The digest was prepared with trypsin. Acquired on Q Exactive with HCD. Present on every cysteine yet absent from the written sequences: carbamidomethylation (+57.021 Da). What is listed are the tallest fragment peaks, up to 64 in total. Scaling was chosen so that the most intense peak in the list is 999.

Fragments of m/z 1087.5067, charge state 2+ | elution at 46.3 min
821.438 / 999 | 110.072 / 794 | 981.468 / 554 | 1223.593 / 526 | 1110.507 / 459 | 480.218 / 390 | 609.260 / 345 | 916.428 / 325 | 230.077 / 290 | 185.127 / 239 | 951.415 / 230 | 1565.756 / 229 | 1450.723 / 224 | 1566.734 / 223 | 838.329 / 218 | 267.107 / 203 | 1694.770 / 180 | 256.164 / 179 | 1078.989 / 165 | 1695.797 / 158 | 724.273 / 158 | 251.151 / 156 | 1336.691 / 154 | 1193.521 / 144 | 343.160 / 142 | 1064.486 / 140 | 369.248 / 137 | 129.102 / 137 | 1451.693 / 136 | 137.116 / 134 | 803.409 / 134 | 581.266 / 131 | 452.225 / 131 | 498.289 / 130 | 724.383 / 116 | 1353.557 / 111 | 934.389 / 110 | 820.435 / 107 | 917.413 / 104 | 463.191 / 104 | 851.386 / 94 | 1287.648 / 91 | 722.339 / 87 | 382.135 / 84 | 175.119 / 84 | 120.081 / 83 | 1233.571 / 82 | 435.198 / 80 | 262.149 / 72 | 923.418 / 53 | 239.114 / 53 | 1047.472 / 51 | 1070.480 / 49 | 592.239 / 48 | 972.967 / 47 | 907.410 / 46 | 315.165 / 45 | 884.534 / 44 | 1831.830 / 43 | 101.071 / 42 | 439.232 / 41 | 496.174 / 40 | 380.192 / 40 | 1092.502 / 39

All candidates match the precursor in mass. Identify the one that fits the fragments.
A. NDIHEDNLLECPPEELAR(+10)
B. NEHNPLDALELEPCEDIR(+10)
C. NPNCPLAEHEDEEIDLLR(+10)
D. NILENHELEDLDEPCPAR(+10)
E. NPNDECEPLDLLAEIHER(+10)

NDIHEDNLLECPPEELAR(+10), listed as A.

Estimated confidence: 99%
Peak labels: 110.072 = imm. H; 185.127 = y1; 230.077 = b2; 239.114 = internal HE-CO; 251.151 = internal IH; 256.164 = y2; 267.107 = internal HE; 315.165 = a3; 343.160 = b3; 369.248 = y3; 380.192 = internal IHE; 382.135 = internal HED; 452.225 = a4; 463.191 = b4-NH3; 480.218 = b4; 496.174 = internal HEDN; 498.289 = y4; 581.266 = a5; 592.239 = b5-NH3; 609.260 = b5; 724.383 = y6; 821.438 = y7; 838.329 = b7; 907.410 = y15-H2O++; 916.428 = y15++; 923.418 = a8; 934.389 = b8-NH3; 951.415 = b8; 972.967 = y16++; 981.468 = y8; 1047.472 = b9-NH3; 1064.486 = b9; 1078.989 = precursor-NH3++; 1092.502 = y9-H2O; 1110.507 = y9; 1223.593 = y10; 1336.691 = y11; 1353.557 = b11; 1450.723 = y12; 1565.756 = y13; 1694.770 = y14; 1831.830 = y15